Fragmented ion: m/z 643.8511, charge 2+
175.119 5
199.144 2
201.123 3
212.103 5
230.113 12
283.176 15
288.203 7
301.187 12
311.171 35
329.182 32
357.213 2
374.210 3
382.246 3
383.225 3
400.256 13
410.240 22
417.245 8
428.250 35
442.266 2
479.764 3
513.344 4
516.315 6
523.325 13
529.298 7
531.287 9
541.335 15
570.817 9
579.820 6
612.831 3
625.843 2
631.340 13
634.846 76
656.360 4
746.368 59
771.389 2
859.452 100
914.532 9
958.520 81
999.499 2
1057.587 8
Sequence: AGTVVLDDVELR - 99%
Mods: none
Share of listed intensity explained: 92%
Observed mass: 1285.688 Da
Residues whose order the peaks leave open: A1-G2
Marked peaks:
175.119 → y1
199.144 → int VV
201.123 → int TV
212.103 → b3-H2O
230.113 → b3
288.203 → y2
301.187 → a4
311.171 → b4-H2O
329.182 → b4
357.213 → int GTVV
400.256 → a5
410.240 → b5-H2O
417.245 → y3
428.250 → b5
479.764 → y8^2+
516.315 → y4
523.325 → b6-H2O
529.298 → y9^2+
541.335 → b6
570.817 → y10-H2O^2+
579.820 → y10^2+
631.340 → y5
634.846 → precursor-H2O^2+
656.360 → b7
746.368 → y6
771.389 → b8
859.452 → y7
958.520 → y8
999.499 → b10
1057.587 → y9

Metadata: Sample conditions: run type: standard. Dissociation method: HCD. No biological sample was used; the peptides were synthesised.